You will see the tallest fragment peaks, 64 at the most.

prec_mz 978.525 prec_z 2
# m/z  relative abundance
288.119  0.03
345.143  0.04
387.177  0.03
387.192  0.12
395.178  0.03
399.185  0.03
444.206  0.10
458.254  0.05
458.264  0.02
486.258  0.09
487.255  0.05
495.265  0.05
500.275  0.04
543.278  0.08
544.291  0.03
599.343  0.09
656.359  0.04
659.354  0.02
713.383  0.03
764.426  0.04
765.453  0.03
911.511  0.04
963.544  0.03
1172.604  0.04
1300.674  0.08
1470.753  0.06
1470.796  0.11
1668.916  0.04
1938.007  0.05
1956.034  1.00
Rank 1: ASEVVIGGANFFGVLGH(cam)PK
How sure: about even, 60%
Competing matches: ASEVVIGGANFFGVLGHPK(cam), less likely, 10%
These differ only in where the modification sits.
Fragment ions (top candidate): 495.265 y4, 911.511 y8, 1172.604 y10, 1300.674 y12, 1470.796 y14, 1668.916 y16, 288.119 b3, 387.192 b4, 486.258 b5, 599.343 b6, 656.359 b7, 713.383 b8, 458.264 a5, 1956.034 p

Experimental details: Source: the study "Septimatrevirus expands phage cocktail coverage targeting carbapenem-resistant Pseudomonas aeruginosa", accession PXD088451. The sample was digested using trypsin. The instrument was timsTOF HT.